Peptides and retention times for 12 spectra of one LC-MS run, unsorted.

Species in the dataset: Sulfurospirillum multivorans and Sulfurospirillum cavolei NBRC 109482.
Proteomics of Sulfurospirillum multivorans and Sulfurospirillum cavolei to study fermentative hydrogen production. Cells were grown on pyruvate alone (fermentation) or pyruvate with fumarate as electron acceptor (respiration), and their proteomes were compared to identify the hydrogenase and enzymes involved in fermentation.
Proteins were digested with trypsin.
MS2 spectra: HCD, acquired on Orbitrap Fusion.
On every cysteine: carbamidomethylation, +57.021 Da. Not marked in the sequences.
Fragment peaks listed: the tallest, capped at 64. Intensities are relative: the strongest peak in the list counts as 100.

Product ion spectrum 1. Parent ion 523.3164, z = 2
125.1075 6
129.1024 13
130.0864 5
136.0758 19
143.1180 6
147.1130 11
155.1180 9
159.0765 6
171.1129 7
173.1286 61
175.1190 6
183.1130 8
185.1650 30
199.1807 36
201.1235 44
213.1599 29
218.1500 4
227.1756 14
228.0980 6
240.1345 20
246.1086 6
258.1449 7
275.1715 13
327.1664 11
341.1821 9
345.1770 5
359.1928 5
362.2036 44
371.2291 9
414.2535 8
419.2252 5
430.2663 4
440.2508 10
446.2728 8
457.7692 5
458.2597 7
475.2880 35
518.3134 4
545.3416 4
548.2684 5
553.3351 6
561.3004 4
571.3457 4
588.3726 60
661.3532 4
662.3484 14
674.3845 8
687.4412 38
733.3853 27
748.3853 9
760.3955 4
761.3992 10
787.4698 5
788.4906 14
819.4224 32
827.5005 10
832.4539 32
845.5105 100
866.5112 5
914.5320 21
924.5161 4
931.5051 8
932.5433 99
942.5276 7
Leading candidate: LSGTVLISGAK
Confidence: confident
Close rivals: n/a
Matched peaks:
m/z 845.5105: y9
m/z 932.5433: y10
m/z 173.1286: a2
m/z 588.3726: y6
m/z 201.1235: b2
m/z 362.2036: y4
m/z 687.4412: y7
m/z 199.1807: internal LI-CO
m/z 475.2880: y5
m/z 914.5320: y10-H2O
m/z 240.1345: b3-H2O
m/z 788.4906: y8
m/z 227.1756: internal LI
m/z 275.1715: y3
m/z 129.1024: y1-H2O
m/z 147.1130: y1
m/z 440.2508: b5-H2O
m/z 827.5005: y9-H2O
m/z 341.1821: b4-H2O
m/z 371.2291: internal GTVL
m/z 183.1130: b2-H2O
m/z 414.2535: y9-H2O^2
m/z 258.1449: b3
m/z 458.2597: b5
m/z 159.0765: internal GT
m/z 553.3351: b6-H2O
m/z 246.1086: internal SGT
m/z 228.0980: internal SGT-H2O
m/z 345.1770: y4-NH3
m/z 359.1928: b4
m/z 457.7692: y10-H2O^2
m/z 130.0864: y1-NH3
m/z 430.2663: a5
m/z 571.3457: b6
m/z 218.1500: y2
Likely interfering peptide: VLVATDIASR (2+), giving y1 175.1190, b2 213.1599, y4 446.2728, y5 561.3004, y6 662.3484, y7 733.3853, y8 832.4539
RT: 37.0 min

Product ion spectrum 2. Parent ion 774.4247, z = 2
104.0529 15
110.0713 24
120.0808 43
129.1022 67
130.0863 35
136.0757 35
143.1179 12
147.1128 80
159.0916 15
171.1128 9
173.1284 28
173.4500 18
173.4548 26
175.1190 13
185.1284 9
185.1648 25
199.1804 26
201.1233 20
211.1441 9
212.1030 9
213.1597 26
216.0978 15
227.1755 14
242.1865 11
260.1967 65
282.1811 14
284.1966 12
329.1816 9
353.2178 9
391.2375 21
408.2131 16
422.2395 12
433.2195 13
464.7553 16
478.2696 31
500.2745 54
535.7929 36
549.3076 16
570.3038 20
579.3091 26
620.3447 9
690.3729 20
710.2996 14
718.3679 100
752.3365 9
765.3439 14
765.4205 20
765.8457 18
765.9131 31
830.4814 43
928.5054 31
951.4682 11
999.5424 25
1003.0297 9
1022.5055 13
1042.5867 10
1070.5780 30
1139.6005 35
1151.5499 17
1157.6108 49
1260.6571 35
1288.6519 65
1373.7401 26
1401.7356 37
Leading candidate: RFEWVPLAASMLK
Confidence: confident
Close rivals: n/a
Matched peaks:
m/z 718.3679: b5
m/z 147.1128: y1
m/z 129.1022: y1-H2O
m/z 1288.6519: b11
m/z 260.1967: y2
m/z 500.2745: b8^2
m/z 1157.6108: b10
m/z 120.0808: imm F
m/z 830.4814: y8
m/z 1401.7356: b12
m/z 535.7929: b9^2
m/z 1260.6571: a11
m/z 130.0863: y1-NH3
m/z 1139.6005: b10-H2O
m/z 765.9131: p-NH3^2
m/z 928.5054: b7
m/z 478.2696: y4
m/z 1070.5780: b9
m/z 1373.7401: y12-H2O
m/z 579.3091: b10^2
m/z 999.5424: b8
m/z 391.2375: y3
m/z 765.4205: p-H2O^2
m/z 690.3729: a5
m/z 570.3038: b10-H2O^2
m/z 549.3076: y5
m/z 408.2131: b6^2
m/z 464.7553: b7^2
m/z 104.0529: imm M
m/z 159.0916: imm W
m/z 282.1811: internal PLA
m/z 433.2195: b3
m/z 242.1865: y2-H2O
m/z 1042.5867: a9
m/z 185.1284: internal LA
m/z 353.2178: internal PLAA
m/z 211.1441: internal PL
m/z 620.3447: y6
RT: 75.9 min

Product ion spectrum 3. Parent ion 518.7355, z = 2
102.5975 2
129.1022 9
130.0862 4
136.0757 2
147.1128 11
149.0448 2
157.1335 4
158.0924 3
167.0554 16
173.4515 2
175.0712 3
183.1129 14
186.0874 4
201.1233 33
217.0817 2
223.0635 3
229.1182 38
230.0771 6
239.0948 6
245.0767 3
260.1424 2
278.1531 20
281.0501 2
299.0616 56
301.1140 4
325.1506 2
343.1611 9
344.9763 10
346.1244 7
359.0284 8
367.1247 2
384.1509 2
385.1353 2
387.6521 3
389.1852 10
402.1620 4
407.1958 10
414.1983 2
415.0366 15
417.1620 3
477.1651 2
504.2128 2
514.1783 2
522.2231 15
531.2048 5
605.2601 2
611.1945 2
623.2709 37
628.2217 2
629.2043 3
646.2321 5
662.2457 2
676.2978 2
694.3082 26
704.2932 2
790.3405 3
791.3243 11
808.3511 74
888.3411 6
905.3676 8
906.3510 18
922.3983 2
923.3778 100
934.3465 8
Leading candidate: IDNATDEMK
Confidence: confident
Close rivals: n/a
Matched peaks:
m/z 923.3778: y8
m/z 808.3511: y7
m/z 229.1182: b2
m/z 623.2709: y5
m/z 201.1233: a2
m/z 694.3082: y6
m/z 278.1531: y2
m/z 906.3510: y8-NH3
m/z 522.2231: y4
m/z 147.1128: y1
m/z 791.3243: y7-NH3
m/z 407.1958: y3
m/z 389.1852: y3-H2O
m/z 343.1611: b3
m/z 129.1022: y1-H2O
m/z 905.3676: y8-H2O
m/z 346.1244: internal TDE
m/z 230.0771: internal DN
m/z 301.1140: internal DNA
m/z 130.0862: y1-NH3
m/z 186.0874: internal NA
m/z 402.1620: internal DNAT
m/z 158.0924: internal NA-CO
m/z 790.3405: y7-H2O
m/z 245.0767: internal DE
m/z 417.1620: internal ATDE
m/z 414.1983: b4
m/z 605.2601: y5-H2O
m/z 676.2978: y6-H2O
m/z 217.0817: internal TD
m/z 477.1651: internal TDEM
m/z 504.2128: y4-H2O
m/z 325.1506: b3-H2O
m/z 260.1424: y2-H2O
RT: 20.5 min

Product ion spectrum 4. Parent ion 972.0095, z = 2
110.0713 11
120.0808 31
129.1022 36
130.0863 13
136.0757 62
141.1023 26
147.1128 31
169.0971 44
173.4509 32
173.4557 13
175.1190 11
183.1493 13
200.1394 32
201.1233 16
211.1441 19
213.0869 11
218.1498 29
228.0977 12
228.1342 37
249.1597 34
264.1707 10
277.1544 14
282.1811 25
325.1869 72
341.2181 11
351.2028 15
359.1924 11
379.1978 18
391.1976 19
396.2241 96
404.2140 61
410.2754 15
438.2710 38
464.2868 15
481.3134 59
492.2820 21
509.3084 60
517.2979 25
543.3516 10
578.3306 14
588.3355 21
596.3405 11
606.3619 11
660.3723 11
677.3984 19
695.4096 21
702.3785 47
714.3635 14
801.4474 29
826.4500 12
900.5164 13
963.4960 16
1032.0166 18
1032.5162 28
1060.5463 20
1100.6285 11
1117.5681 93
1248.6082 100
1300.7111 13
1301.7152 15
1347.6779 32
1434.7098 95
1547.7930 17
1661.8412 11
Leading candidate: APLNISVMGCVVNAIGEAK
Confidence: confident
Close rivals: n/a
Matched peaks:
m/z 1248.6082: y12
m/z 396.2241: b4
m/z 1434.7098: y14
m/z 1117.5681: y11
m/z 325.1869: internal PLN
m/z 404.2140: y4
m/z 509.3084: b5
m/z 481.3134: a5
m/z 702.3785: y7
m/z 169.0971: b2
m/z 438.2710: internal PLNI
m/z 228.1342: internal LN
m/z 129.1022: y1-H2O
m/z 1347.6779: y13
m/z 200.1394: y2-H2O
m/z 147.1128: y1
m/z 218.1498: y2
m/z 801.4474: y8
m/z 141.1023: a2
m/z 517.2979: y5
m/z 282.1811: b3
m/z 492.2820: b5-NH3
m/z 588.3355: y6
m/z 695.4096: b7
m/z 1060.5463: y10
m/z 211.1441: internal PL
m/z 677.3984: b7-H2O
m/z 379.1978: b4-NH3
m/z 1547.7930: y15
m/z 963.4960: p-NH3^2
m/z 201.1233: y2-NH3
m/z 578.3306: b6-H2O
m/z 900.5164: y9
m/z 183.1493: internal PL-CO
m/z 130.0863: y1-NH3
m/z 826.4500: b8
m/z 596.3405: b6
m/z 341.2181: internal LNI
m/z 1661.8412: y16
m/z 264.1707: b3-H2O
RT: 78.9 min

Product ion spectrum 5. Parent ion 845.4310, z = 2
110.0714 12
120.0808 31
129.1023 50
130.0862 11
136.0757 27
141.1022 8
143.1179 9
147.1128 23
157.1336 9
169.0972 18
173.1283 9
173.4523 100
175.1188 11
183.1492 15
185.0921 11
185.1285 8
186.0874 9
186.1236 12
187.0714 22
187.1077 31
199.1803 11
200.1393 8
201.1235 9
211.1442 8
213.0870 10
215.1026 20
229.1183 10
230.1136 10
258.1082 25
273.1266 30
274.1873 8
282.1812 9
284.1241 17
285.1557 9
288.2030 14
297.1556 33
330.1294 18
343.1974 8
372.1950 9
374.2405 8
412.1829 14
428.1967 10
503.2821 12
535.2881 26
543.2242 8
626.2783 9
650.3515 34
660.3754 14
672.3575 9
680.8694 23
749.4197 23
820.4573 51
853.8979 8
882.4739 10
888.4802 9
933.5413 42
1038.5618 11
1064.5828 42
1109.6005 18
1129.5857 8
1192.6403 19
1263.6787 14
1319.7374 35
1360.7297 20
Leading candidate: DVDPAQMLAVFENLK
Confidence: confident
Close rivals: n/a
Matched peaks:
m/z 820.4573: y7
m/z 129.1023: y1-H2O
m/z 1064.5828: y9
m/z 933.5413: y8
m/z 650.3515: y5
m/z 297.1556: internal PAQ
m/z 120.0808: imm F
m/z 187.1077: a2
m/z 147.1128: y1
m/z 680.8694: y12^2
m/z 749.4197: y6
m/z 1360.7297: y12
m/z 215.1026: b2
m/z 1192.6403: y10
m/z 330.1294: b3
m/z 284.1241: internal DPA
m/z 1263.6787: y11
m/z 412.1829: internal DPAQ
m/z 503.2821: y4
m/z 130.0862: y1-NH3
m/z 428.1967: internal PAQM
m/z 626.2783: b6
m/z 672.3575: y12-NH3^2
m/z 374.2405: y3
RT: 99.9 min

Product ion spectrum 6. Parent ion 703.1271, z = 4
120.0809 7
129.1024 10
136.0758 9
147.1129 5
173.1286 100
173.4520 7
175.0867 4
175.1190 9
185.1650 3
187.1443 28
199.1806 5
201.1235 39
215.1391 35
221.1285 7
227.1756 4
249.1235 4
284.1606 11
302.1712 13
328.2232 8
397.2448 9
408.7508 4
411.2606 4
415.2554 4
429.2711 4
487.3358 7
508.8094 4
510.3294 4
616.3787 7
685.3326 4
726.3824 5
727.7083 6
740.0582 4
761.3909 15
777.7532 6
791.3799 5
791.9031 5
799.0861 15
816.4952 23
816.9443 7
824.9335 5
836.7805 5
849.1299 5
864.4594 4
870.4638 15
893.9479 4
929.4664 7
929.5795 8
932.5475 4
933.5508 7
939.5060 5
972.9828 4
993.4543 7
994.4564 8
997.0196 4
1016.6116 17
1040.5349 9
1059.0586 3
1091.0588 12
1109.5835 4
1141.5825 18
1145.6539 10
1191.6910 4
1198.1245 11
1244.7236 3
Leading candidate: TVTLLTTSDTKADAM(ox)VESLISEAIKR
Confidence: confident
Close rivals: n/a
Matched peaks:
m/z 173.1286: a2
m/z 201.1235: b2
m/z 215.1391: internal TL
m/z 187.1443: internal TL-CO
m/z 816.4952: y7
m/z 1141.5825: y21^2
m/z 1016.6116: y9
m/z 799.0861: y22^3
m/z 870.4638: y24^3
m/z 761.3909: y21^3
m/z 302.1712: b3
m/z 1091.0588: y20^2
m/z 284.1606: b3-H2O
m/z 1198.1245: y22^2
m/z 1145.6539: y10
m/z 1040.5349: y19^2
m/z 397.2448: b4-H2O
m/z 175.1190: y1
m/z 328.2232: internal TLL
m/z 929.5795: y8
m/z 616.3787: y5
m/z 487.3358: y4
m/z 727.7083: y20^3
m/z 939.5060: y17^2
m/z 199.1806: internal LL-CO
m/z 836.7805: y23^3
m/z 824.9335: y15^2
m/z 429.2711: internal TLLT
m/z 997.0196: y18^2
m/z 508.8094: y9^2
m/z 1109.5835: y21-CH4SO^2
m/z 408.7508: y7^2
m/z 510.3294: b5-H2O
m/z 415.2554: b4
m/z 227.1756: internal LL
m/z 1244.7236: y11
m/z 1059.0586: y20-CH4SO^2
RT: 72.9 min

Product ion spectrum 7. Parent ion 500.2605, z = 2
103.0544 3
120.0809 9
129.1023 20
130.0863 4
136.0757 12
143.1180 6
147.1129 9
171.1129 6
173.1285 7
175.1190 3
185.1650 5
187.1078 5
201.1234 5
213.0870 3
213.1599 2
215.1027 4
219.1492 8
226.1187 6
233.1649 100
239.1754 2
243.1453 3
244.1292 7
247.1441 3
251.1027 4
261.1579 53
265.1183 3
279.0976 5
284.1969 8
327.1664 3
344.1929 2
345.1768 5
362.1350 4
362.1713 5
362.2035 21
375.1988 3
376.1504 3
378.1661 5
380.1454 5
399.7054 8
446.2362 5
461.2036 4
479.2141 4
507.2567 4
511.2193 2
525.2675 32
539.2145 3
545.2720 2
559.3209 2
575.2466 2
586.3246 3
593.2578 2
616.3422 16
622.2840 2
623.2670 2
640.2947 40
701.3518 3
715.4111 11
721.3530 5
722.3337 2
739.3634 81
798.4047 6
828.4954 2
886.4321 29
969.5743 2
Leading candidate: LFVDYTNK
Confidence: confident
Close rivals: n/a
Matched peaks:
m/z 233.1649: a2
m/z 739.3634: b6
m/z 261.1579: b2
m/z 640.2947: y5
m/z 525.2675: y4
m/z 886.4321: y7
m/z 362.2035: y3
m/z 129.1023: y1-H2O
m/z 136.0757: imm Y
m/z 120.0809: imm F
m/z 147.1129: y1
m/z 219.1492: internal FV-CO
m/z 244.1292: y2-NH3
m/z 279.0976: internal DY
m/z 380.1454: internal DYT
m/z 378.1661: internal VDY
m/z 187.1078: internal VD-CO
m/z 721.3530: b6-H2O
m/z 362.1713: internal FVD
m/z 345.1768: y3-NH3
m/z 130.0863: y1-NH3
m/z 215.1027: internal VD
m/z 362.1350: internal DYT-H2O
m/z 507.2567: y4-H2O
m/z 251.1027: internal DY-CO
m/z 479.2141: internal VDYT
m/z 247.1441: internal FV
m/z 265.1183: internal YT
m/z 243.1453: y2-H2O
m/z 623.2670: y5-NH3
m/z 622.2840: y5-H2O
m/z 722.3337: y6-NH3
m/z 344.1929: y3-H2O
Likely interfering peptide: GLIVGIANNK (2+), giving b2 171.1129, b3 284.1969, y3 375.1988, y4 446.2362, y5 559.3209, y6 616.3422, y7 715.4111, y8 828.4954
RT: 38.8 min

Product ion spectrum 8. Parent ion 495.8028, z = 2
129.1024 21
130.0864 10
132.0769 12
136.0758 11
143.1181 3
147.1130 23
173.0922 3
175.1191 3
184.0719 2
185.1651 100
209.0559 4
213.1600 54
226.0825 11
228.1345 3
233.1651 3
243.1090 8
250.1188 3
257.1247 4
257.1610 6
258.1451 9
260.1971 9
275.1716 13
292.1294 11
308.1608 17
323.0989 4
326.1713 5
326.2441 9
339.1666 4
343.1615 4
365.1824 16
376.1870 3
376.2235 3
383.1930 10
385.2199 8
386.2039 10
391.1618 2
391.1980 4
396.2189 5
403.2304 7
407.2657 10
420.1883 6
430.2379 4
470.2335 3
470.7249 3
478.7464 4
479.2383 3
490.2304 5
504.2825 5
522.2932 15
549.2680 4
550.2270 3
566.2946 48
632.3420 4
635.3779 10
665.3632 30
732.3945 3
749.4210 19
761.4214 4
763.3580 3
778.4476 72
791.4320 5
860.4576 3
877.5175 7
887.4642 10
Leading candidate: LVLVYQQK
Confidence: confident
Close rivals: n/a
Matched peaks:
m/z 185.1651: a2
m/z 778.4476: y6
m/z 213.1600: b2
m/z 566.2946: y4
m/z 665.3632: y5
m/z 147.1130: y1
m/z 129.1024: y1-H2O
m/z 275.1716: y2
m/z 292.1294: internal YQ
m/z 136.0758: imm Y
m/z 130.0864: y1-NH3
m/z 386.2039: y3-NH3
m/z 258.1451: y2-NH3
m/z 326.2441: b3
m/z 385.2199: y3-H2O
m/z 877.5175: y7
m/z 403.2304: y3
m/z 420.1883: internal YQQ
m/z 257.1610: y2-H2O
m/z 504.2825: internal LVYQ
m/z 549.2680: y4-NH3
m/z 257.1247: internal QQ
m/z 391.1980: internal VYQ
m/z 761.4214: y6-NH3
m/z 376.2235: internal LVY
Likely interfering peptide: NQNIDFIK (2+), giving b2 243.1090, y2 260.1971, y3 407.2657, b4 470.2335, y4 522.2932, y5 635.3779, y6 749.4210
RT: 37.2 min

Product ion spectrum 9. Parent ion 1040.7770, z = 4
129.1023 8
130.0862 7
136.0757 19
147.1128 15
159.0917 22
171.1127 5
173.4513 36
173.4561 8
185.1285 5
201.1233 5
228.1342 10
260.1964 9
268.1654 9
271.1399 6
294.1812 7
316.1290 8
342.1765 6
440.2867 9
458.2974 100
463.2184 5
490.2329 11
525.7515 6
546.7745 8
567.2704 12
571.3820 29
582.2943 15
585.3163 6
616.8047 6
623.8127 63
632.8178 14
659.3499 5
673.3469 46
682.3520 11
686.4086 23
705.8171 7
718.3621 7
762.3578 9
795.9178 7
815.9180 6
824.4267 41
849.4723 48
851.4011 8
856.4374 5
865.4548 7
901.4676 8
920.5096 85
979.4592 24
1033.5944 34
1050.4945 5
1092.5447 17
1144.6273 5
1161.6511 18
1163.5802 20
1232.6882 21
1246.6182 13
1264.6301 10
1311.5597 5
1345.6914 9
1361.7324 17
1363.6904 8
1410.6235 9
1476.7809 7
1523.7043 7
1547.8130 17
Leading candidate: INQDAHTAGALATVLNGVAVDTESTYWEAQIAYDLPTIK
Confidence: confident
Close rivals: n/a
Matched peaks:
m/z 458.2974: y4
m/z 920.5096: y8
m/z 623.8127: b13-H2O^2
m/z 849.4723: y7
m/z 673.3469: b14-H2O^2
m/z 824.4267: b17^2
m/z 1033.5944: y9
m/z 571.3820: y5
m/z 979.4592: b10
m/z 686.4086: y6
m/z 159.0917: imm W
m/z 1232.6882: y11
m/z 1163.5802: b12
m/z 136.0757: imm Y
m/z 1161.6511: y10
m/z 1092.5447: b11
m/z 1547.8130: y13
m/z 1361.7324: y12
m/z 147.1128: y1
m/z 582.2943: b12^2
m/z 632.8178: b13^2
m/z 1246.6182: b13-H2O
m/z 682.3520: b14^2
m/z 490.2329: b10^2
m/z 1264.6301: b13
m/z 228.1342: b2
m/z 440.2867: y4-H2O
m/z 762.3578: b7-H2O
m/z 260.1964: y2
m/z 1345.6914: b14-H2O
m/z 316.1290: internal WE
m/z 546.7745: b11^2
m/z 1363.6904: b14
m/z 129.1023: y1-H2O
m/z 851.4011: b8
m/z 1476.7809: b15
m/z 130.0862: y1-NH3
m/z 865.4548: b18-NH3^2
m/z 795.9178: b16^2
m/z 815.9180: b17-NH3^2
m/z 342.1765: internal NGVA
m/z 271.1399: internal NGV
m/z 1144.6273: y10-NH3
m/z 201.1233: internal TV
m/z 171.1127: internal VA
m/z 185.1285: internal AL
m/z 463.2184: internal IAYD
RT: 100.8 min

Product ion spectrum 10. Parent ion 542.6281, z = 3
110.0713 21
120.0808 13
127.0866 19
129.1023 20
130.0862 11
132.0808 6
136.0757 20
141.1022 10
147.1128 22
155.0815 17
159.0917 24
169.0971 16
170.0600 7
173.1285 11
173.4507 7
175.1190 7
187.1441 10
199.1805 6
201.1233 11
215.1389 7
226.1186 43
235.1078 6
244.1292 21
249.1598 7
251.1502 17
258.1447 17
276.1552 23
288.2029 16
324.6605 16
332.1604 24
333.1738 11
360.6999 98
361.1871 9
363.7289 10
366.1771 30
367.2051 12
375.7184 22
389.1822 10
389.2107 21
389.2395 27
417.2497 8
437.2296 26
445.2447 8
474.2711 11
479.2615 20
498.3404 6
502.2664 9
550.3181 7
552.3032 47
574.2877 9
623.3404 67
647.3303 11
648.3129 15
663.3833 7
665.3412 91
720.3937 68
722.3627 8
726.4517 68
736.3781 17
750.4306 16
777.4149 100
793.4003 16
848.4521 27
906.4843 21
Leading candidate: WLHLDIAGPAYIEK
Confidence: confident
Close rivals: n/a
Matched peaks:
m/z 777.4149: y7
m/z 360.6999: y6^2
m/z 665.3412: b5
m/z 720.3937: y6
m/z 623.3404: y5
m/z 552.3032: y4
m/z 226.1186: internal AGP
m/z 366.1771: internal HLD
m/z 848.4521: y8
m/z 389.2395: y3
m/z 437.2296: b3
m/z 159.0917: imm W
m/z 332.1604: internal PAY
m/z 276.1552: y2
m/z 147.1128: y1
m/z 110.0713: imm H
m/z 389.2107: y7^2
m/z 906.4843: b8
m/z 129.1023: y1-H2O
m/z 479.2615: internal LHLD
m/z 136.0757: imm Y
m/z 127.0866: internal GP-CO
m/z 155.0815: internal GP
m/z 258.1447: y2-H2O
m/z 251.1502: internal LH
m/z 169.0971: internal PA
m/z 130.0862: y1-NH3
m/z 647.3303: b5-H2O
m/z 333.1738: b5^2
m/z 141.1022: internal PA-CO
m/z 389.1822: internal GPAY
m/z 502.2664: b9^2
m/z 574.2877: internal PAYIE
m/z 445.2447: internal PAYI
m/z 550.3181: b4
m/z 235.1078: internal AY
RT: 65.1 min

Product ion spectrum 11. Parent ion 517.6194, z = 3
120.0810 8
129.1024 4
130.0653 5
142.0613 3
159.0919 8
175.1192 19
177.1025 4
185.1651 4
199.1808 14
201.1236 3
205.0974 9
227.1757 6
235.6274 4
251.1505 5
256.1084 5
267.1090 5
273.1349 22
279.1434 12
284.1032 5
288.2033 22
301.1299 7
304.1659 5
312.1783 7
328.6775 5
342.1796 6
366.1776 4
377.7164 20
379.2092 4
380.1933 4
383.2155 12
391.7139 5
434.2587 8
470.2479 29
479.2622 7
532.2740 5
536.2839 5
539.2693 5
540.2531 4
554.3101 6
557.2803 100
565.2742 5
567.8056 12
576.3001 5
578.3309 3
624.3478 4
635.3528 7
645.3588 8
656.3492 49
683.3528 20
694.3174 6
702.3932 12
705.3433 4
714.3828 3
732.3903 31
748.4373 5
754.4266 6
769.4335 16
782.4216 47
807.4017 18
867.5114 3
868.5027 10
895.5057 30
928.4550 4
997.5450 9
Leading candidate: FGVLHEVIVSSAHR
Confidence: confident
Close rivals: n/a
Matched peaks:
m/z 557.2803: y5
m/z 656.3492: y6
m/z 782.4216: b7
m/z 895.5057: b8
m/z 470.2479: y4
m/z 683.3528: b6
m/z 175.1192: y1
m/z 769.4335: y7
m/z 567.8056: y10^2
m/z 702.3932: y13^2
m/z 279.1434: y5^2
m/z 383.2155: y3
m/z 868.5027: y8
m/z 997.5450: y9
m/z 205.0974: b2
m/z 120.0810: imm F
m/z 479.2622: internal VLHE
m/z 312.1783: y2
m/z 342.1796: b6^2
m/z 754.4266: a7
m/z 554.3101: b5
m/z 267.1090: internal HE
m/z 328.6775: y6^2
m/z 251.1505: internal LH
m/z 391.7139: b7^2
m/z 539.2693: y5-H2O
m/z 304.1659: b3
m/z 624.3478: y11^2
m/z 380.1933: internal LHE
m/z 235.6274: y4^2
m/z 540.2531: y5-NH3
m/z 366.1776: internal HEV
m/z 177.1025: a2
m/z 867.5114: a8
RT: 51.6 min

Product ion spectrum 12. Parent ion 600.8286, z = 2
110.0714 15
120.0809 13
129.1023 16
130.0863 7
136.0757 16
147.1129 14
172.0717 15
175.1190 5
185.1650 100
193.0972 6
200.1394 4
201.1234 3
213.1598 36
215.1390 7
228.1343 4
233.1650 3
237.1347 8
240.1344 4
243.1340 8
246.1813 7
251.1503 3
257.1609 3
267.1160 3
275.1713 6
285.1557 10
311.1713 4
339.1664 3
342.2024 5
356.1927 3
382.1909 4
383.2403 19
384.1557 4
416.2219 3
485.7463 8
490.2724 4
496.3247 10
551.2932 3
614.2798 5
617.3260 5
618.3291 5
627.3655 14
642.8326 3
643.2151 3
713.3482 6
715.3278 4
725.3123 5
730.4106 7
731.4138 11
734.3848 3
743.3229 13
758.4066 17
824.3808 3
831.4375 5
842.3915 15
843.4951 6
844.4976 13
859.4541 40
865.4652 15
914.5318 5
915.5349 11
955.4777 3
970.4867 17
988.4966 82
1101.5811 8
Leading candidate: VIETMMLHVK
Confidence: confident
Close rivals: n/a
Matched peaks:
m/z 185.1650: a2
m/z 988.4966: y8
m/z 859.4541: y7
m/z 213.1598: b2
m/z 383.2403: y3
m/z 758.4066: y6
m/z 970.4867: y8-H2O
m/z 129.1023: y1-H2O
m/z 110.0714: imm H
m/z 147.1129: y1
m/z 627.3655: y5
m/z 496.3247: y4
m/z 485.7463: y8-H2O^2
m/z 237.1347: internal HV
m/z 243.1340: internal IE
m/z 1101.5811: y9
m/z 246.1813: y2
m/z 130.0863: y1-NH3
m/z 215.1390: internal IE-CO
m/z 342.2024: b3
m/z 382.1909: internal MLH
m/z 955.4777: b8
m/z 251.1503: internal LH
m/z 551.2932: y9^2
RT: 41.2 min